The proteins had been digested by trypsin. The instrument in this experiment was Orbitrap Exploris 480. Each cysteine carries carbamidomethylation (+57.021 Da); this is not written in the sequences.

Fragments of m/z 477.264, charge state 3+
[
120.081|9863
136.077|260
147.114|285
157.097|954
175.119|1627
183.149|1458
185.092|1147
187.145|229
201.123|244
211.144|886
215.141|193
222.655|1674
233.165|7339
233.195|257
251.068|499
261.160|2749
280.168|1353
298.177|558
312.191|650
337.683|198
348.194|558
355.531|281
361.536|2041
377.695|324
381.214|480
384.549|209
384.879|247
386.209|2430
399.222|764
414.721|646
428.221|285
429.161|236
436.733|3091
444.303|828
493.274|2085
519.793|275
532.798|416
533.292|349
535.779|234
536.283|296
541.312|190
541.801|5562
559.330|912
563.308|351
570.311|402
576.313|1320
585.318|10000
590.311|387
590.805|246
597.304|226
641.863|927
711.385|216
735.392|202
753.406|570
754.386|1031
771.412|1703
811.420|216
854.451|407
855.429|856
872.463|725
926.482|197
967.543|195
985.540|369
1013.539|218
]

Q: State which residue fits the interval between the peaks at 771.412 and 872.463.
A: The residue matching the gap of 101.051 is threonine (T), residue mass 101.048.

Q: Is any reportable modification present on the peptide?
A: No modification to report.

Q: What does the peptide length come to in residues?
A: Length: 12 residues.

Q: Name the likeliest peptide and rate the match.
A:
1. FLSPITPDDLRR	0.99

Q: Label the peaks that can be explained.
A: y1 at 175.119 | y3 at 444.303 | y3 2+ at 222.655 | y4 at 559.330 | y4 2+ at 280.168 | y5 2+ at 337.683 | y6 at 771.412 | y6 2+ at 386.209 | y7 at 872.463 | y7 2+ at 436.733 | y8 at 985.540 | y8 2+ at 493.274 | y9 2+ at 541.801 | y9 3+ at 361.536 | y10 2+ at 585.318 | y11 2+ at 641.863 | b2 at 261.160 | b3 at 348.194 | y6-H2O at 753.406 | y6-NH3 at 754.386 | y6-NH3 2+ at 377.695 | y7-H2O at 854.451 | y7-NH3 at 855.429 | y7-NH3 2+ at 428.221 | y9-H2O 2+ at 532.798 | y9-NH3 2+ at 533.292 | y10-H2O 2+ at 576.313 | a2 at 233.165 | int SP-CO at 157.097 | int PI-CO at 183.149 | int SP at 185.092 | int IT-CO at 187.145 | int LS at 201.123 | int PI at 211.144 | int IT at 215.141 | int LSP at 298.177 | int PIT at 312.191 | int SPIT at 399.222 | int TPDD at 429.161 | int PDDLR at 597.304 | Imm-F at 120.081